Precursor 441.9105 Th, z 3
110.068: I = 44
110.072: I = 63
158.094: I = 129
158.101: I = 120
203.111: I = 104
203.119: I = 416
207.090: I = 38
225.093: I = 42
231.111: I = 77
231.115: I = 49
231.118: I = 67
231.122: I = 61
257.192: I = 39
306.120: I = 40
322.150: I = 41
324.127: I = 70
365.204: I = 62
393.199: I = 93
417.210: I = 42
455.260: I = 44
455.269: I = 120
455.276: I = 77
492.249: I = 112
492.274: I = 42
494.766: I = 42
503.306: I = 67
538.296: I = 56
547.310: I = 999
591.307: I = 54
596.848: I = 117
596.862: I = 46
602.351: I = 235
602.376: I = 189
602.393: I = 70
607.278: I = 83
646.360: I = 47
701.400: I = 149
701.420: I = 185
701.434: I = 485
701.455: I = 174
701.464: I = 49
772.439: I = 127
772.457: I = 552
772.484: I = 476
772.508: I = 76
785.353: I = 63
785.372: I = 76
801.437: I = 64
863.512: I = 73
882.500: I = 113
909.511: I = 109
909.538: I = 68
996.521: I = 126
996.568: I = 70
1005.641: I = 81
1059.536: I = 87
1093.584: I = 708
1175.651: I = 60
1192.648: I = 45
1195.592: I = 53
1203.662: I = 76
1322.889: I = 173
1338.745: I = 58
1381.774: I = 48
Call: MVPSHAVVARTVG, probability 0.99
Formula: C57H98N18O16S; Mass error: -2.4 ppm; Share of listed intensity explained: 40%; Backbone bonds with an ion: 7 of 12; Organism: Bos taurus; Order not fixed by the main ion series: V8-G13
Peak identities: y11(2+) 547.31, y8 772.46, y7 701.43, a2 203.12, y6 602.35, y9(2+) 455.27, y12(2+) 596.85, y10 996.57, y9 909.54, H immonium 110.07, y12-17 1175.65, y11-18(2+) 538.30, b2 231.12, internal-PSH 322.15

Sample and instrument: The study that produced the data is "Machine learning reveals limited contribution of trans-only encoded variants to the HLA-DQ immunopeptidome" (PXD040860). The biological material was derived from Homo sapiens. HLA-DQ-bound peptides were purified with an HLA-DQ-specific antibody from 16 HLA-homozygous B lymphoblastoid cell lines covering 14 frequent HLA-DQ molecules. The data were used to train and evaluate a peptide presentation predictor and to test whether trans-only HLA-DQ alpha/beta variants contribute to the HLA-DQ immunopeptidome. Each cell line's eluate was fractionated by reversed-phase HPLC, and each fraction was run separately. Recorded for this sample: run type: fraction series; strain: IHW09043; material: HLA-homozygous B lymphoblastoid cells; medium: RPMI with 15% fetal bovine serum and sodium pyruvate; extract: HLA-DQ-bound peptides (SPVL3 antibody affinity eluate); fraction: RP-HPLC fraction 18. No protease was used to prepare these peptides. Note that the instrument was TripleTOF 5600.